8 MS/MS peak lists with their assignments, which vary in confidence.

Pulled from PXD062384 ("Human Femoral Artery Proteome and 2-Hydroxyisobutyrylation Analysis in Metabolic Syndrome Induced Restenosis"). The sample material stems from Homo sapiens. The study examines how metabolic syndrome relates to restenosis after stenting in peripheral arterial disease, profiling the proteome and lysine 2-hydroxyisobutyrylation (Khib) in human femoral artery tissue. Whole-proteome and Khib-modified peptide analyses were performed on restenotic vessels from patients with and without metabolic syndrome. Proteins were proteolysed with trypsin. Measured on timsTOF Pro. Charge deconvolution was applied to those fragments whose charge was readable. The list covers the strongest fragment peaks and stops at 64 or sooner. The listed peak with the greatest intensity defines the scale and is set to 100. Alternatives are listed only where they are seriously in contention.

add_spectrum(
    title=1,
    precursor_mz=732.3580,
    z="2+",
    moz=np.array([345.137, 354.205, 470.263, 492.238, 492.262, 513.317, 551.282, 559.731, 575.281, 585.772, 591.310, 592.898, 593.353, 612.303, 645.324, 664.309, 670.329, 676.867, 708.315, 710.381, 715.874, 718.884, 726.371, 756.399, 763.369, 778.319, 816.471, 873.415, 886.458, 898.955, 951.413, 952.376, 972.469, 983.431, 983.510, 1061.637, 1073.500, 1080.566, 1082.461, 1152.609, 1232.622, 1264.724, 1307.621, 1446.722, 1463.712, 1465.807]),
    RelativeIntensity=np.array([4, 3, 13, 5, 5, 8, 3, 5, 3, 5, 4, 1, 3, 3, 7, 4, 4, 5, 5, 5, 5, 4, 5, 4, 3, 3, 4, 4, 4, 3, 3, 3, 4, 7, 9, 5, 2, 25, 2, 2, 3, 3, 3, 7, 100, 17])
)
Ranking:
#1 VIQESEAGDAGLPR, carrying a sodium ion in place of a proton (+21.982 Da) at an undetermined site [0.30]
Matched peaks: y5 513.317 | y8 756.399 | y10 972.469 | b4 492.238 | b6 708.315 | b9 951.413 | p 1463.712

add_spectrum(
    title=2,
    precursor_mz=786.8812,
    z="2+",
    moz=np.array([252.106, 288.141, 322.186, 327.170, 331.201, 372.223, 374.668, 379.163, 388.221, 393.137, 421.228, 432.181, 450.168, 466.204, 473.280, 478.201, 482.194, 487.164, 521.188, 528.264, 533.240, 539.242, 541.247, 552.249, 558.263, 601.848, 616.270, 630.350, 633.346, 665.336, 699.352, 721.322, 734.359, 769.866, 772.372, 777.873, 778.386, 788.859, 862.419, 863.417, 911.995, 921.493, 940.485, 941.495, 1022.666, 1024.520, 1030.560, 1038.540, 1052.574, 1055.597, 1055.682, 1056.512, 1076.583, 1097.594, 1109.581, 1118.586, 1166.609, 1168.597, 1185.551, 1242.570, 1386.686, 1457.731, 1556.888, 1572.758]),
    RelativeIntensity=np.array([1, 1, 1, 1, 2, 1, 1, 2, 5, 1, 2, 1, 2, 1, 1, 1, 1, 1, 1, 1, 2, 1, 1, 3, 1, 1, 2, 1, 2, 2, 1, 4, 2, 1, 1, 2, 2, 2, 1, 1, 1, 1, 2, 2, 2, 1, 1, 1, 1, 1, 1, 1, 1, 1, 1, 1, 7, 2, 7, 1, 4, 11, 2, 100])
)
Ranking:
#1 DAGYGGLSLSIEGPSK plus a sodium ion in place of a proton (+21.982 Da), site not determined [0.90]
Source protein: Filamin-A (FLNA, P21333)
Matched peaks: y3 331.201 | y4 388.221 | y5 539.242 | y10 1052.574 | y11 1109.581 | y12 1166.609 | y13(2+) 665.336 | y14 1386.686 | y15 1457.731 | b8 721.322 | b12 1185.551 | b13 1242.570 | b7-H2O 616.270 | p-H2O(2+) 777.873 | p-NH3(2+) 778.386 | p 1572.758 | internal-E[Cation:Na]GPS 393.137

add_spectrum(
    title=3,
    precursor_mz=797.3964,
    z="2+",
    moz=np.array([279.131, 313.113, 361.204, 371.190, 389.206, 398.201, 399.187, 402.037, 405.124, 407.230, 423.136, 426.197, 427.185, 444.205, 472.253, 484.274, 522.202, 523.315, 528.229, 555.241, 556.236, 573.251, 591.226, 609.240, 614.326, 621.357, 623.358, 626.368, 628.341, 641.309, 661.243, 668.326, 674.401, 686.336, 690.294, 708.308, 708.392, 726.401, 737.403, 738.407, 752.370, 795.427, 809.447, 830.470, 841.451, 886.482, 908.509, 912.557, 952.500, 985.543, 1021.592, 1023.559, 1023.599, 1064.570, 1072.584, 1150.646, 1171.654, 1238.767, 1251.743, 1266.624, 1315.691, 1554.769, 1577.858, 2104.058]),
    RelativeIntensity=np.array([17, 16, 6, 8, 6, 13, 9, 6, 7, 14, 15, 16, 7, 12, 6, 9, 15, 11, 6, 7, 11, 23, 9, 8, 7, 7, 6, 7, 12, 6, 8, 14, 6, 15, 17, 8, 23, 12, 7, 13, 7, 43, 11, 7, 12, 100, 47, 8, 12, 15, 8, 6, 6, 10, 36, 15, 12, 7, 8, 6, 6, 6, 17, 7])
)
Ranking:
#1 C[Cysteinyl]TVVSVPDSLLWR [0.85]
Source protein: BTB/POZ domain-containing protein KCTD12 (KCTD12, Q96CX2) | Order taken from the database: C1-V3, P7-D8, S9-L11, W12-R13
Matched peaks: y2 361.204 | y5 674.401 | y7 886.482 | y8 985.543 | y9 1072.584 | y10 1171.654 | b3 423.136 | b4 522.202 | b5 609.240 | b6 708.308 | y8-H2O(2+) 484.274 | b3-H2O 405.124 | b5-H2O 591.226 | b6-H2O 690.294 | internal-SVPD 399.187

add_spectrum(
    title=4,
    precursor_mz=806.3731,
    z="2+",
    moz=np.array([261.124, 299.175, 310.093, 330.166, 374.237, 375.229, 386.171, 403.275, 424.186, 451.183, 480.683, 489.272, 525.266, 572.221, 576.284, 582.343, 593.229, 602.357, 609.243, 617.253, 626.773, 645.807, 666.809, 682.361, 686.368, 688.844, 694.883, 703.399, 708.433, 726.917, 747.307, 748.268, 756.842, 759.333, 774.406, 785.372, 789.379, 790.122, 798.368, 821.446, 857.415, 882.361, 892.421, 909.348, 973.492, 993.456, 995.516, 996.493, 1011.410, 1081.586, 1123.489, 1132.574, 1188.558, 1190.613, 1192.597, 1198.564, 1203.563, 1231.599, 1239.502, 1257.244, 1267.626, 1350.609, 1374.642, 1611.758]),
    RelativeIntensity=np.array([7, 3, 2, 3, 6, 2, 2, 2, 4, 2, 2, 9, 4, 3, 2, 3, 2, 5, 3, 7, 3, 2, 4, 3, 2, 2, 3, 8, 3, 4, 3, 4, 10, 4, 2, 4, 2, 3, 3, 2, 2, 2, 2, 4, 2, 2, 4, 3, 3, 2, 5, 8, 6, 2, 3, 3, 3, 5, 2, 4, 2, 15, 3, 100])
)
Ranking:
#1 VYC[Carbamidomethyl]GHEYTIN[Deamidated]NLK [0.70]
#2 VYC[Carbamidomethyl]GHEYTINN[Deamidated]LK [0.15]
The site of the modification is ambiguous.
Source protein: Hydroxyacylglutathione hydrolase, mitochondrial (HAGH, Q16775)
Matched peaks (top candidate): y3 374.237 | y4 489.272 | y5 602.357 | y6 703.399 | y8 995.516 | y9 1132.574 | y12(2+) 756.842 | b5 617.253 | b7 909.348 | b9 1123.489 | y6-NH3 686.368 | y11-NH3(2+) 666.809 | p 1611.758 | internal-TIN[Deamidated] 330.166

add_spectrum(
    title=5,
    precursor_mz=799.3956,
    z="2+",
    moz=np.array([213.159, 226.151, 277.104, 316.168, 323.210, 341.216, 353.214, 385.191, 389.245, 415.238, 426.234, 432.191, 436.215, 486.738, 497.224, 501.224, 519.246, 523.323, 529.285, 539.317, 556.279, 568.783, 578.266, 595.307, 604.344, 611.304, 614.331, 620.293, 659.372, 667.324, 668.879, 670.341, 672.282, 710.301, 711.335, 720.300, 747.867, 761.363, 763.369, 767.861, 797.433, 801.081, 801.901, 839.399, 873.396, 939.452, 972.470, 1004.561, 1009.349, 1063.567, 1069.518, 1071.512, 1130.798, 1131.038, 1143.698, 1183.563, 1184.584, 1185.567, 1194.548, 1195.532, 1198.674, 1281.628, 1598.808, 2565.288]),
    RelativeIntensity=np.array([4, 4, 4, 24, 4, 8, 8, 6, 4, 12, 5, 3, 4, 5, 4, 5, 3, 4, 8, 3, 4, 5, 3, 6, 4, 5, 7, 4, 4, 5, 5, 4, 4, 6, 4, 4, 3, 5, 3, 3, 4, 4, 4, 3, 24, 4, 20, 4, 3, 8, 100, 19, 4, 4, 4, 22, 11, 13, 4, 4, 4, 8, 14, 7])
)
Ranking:
#1 MALVNPVYDC[Carbamidomethyl]LFR [0.99]
Source protein: MIF4G domain-containing protein (MIF4GD, A9UHW6) | Order taken from the database: M1-L3, Y8-D9, C10-R13
Matched peaks: y4 595.307 | y6 873.396 | y7 972.470 | y7(2+) 486.738 | y8 1069.518 | y9 1183.563 | b3 316.168 | b4 415.238 | b5 529.285 | internal-LV 213.159

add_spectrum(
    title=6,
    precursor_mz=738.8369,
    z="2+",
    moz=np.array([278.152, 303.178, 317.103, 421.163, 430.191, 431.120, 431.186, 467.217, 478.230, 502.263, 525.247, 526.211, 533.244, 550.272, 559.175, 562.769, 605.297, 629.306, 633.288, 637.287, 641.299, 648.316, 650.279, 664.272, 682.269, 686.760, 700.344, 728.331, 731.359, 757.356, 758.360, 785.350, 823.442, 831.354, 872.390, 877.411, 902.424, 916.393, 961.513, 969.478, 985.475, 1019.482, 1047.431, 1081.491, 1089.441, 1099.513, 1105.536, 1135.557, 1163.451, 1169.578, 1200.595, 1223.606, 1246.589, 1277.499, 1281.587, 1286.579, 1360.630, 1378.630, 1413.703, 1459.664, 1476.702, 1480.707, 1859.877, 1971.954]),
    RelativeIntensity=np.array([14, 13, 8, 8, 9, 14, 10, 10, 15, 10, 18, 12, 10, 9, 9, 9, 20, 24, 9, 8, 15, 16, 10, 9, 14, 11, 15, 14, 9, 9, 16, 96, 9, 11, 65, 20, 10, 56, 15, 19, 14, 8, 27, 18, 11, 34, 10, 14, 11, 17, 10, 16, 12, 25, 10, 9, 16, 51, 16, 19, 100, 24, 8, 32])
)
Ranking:
#1 TEFNLNQ[Deamidated]YYQR [0.45]
#2 TEFNLN[Deamidated]QYYQR [0.40]
The site of the modification is ambiguous.
Source protein: Collagen alpha-1(XII) chain (COL12A1, Q99715)
Matched peaks (top candidate): y2 303.178 | y4 629.306 | y5 758.360 | y6 872.390 | y7 985.475 | y8 1099.513 | y8(2+) 550.272 | y9 1246.589 | b5 605.297 | b7-NH3 831.354

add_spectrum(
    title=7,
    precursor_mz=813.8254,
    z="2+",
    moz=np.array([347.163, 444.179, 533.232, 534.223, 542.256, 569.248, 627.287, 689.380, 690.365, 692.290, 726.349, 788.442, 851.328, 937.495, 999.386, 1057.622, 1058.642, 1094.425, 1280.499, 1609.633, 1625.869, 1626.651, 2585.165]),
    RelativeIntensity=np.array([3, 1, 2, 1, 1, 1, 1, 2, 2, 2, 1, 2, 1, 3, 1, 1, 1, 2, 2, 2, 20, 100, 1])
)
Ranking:
#1 GGEYGFGAAFDADGDR and a sodium ion in place of a proton (+21.982 Da), position not fixed by the fragments [0.40]
Matched peaks: y3 347.163 | y5 533.232 | y13(2+) 692.290 | b11 1094.425 | b13 1280.499 | y4-H2O 444.179 | y10-NH3 999.386 | p 1626.651

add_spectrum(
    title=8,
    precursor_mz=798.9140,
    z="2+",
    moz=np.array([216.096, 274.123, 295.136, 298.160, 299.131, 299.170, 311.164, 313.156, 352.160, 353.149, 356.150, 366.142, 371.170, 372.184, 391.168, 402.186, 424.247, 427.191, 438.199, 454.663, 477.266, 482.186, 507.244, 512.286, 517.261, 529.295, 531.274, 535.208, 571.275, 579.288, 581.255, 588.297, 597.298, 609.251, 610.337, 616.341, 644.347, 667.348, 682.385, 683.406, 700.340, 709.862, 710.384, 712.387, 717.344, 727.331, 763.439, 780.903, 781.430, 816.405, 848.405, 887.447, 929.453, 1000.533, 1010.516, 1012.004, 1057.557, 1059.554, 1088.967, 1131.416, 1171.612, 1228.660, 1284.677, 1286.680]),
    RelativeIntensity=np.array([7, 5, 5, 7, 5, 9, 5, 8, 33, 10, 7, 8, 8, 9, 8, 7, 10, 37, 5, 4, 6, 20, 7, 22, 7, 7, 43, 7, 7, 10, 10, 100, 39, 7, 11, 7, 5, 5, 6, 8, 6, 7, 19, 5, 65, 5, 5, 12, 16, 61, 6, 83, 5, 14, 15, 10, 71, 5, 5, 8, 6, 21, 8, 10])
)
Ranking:
#1 [Delta:H(2)C(2)]-GAGTGGLGLAVEGPSEAK [0.90]
Source protein: Filamin-A (FLNA, P21333) | Order taken from the database: G1-T4, P14-K18
Matched peaks: y5 531.274 | y6 588.297 | y7 717.344 | y8 816.405 | y9 887.447 | y10 1000.533 | y11 1057.557 | y14 1284.677 | b4 313.156 | b6 427.191 | b8 597.298 | b9 710.384 | b10 781.430 | y6-NH3 571.275 | b4-H2O 295.136 | b5-H2O 352.160 | b8-H2O 579.288 | a9 682.385 | internal-GTG 216.096